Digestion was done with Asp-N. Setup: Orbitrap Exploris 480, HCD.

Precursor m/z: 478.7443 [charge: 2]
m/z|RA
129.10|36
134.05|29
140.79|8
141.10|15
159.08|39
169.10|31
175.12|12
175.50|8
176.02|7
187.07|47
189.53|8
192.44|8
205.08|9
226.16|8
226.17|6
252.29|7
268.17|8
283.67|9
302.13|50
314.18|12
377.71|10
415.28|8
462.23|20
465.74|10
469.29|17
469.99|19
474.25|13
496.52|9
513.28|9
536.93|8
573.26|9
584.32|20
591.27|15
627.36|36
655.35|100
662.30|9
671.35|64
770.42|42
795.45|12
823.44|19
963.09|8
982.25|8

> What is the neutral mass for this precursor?
Neutral mass = 2 × (m/z − 1.00728) = 955.474 Da.

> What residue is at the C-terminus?
Aspartate [D].

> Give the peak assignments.
mz,ion
134.05,y1
205.08,y2
302.13,y3
671.35,y7
770.42,y8
187.07,b2
513.28,b5
584.32,b6
655.35,b7
823.44,b9
159.08,a2
627.36,a7
795.45,a9
141.10,int. AP-CO
169.10,int. AP

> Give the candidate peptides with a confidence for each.
DAVARAAPAD (firm, 99%)